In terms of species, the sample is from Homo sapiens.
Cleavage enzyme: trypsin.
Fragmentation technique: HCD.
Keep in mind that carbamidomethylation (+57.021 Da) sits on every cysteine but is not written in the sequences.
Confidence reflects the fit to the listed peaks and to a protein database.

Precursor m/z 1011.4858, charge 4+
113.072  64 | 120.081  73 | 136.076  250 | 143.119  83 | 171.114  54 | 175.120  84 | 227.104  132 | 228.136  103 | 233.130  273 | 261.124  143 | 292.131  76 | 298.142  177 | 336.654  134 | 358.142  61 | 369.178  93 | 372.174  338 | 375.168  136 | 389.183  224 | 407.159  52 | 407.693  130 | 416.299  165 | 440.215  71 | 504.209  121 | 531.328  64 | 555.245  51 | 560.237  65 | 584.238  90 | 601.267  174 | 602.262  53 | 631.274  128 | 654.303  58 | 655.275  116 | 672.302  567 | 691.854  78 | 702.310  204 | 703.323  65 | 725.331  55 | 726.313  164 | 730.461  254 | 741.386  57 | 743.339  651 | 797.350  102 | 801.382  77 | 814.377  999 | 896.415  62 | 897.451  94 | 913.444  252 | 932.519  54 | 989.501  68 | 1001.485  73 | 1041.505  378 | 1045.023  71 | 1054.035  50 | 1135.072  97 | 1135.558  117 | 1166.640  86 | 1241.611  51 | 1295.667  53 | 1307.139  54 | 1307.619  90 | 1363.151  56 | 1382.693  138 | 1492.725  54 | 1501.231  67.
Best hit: [Acetyl]-AFDPEAAAVQPYQDQTYQSVYFVSESFSDAKDKLR - highly likely
Modifications: acetylation on the N-terminus | Precursor mass error: +5.7 ppm | Share of listed intensity explained: 39% | Protein: Tyrosine 3-monooxygenase (TH, P07101) | Order not fixed by the main ion series: A1-F2, D3-Q10, P11-Q13, D14-T16, Y17-Q18, S19-F22, S26-F27, S28-D29, A30-K31, K33-L34
Labelled peaks: 120.081: immonium F | 136.076: immonium Y | 175.120: y1 | 233.130: a2 | 261.124: b2 | 298.142: internal PEA | 358.142: b3-H2O | 369.178: internal PEAA | 389.183: internal QPY | 407.159: internal YQD | 416.299: y3 | 440.215: internal PEAAA | 504.209: internal PYQD | 531.328: y4 | 584.238: b5-H2O | 655.275: b6-H2O | 691.854: y12^2 | 726.313: b7-H2O | 730.461: y6 | 741.386: y13^2 | 797.350: b8-H2O | 896.415: b9-H2O | 932.519: y8 | 989.501: y17^2 | 1045.023: y18-NH3^2 | 1135.072: y19^2 | 1166.640: y10 | 1295.667: y11 | 1307.139: y22^2 | 1382.693: y12 | 1492.725: y25-NH3^2 | 1501.231: y25^2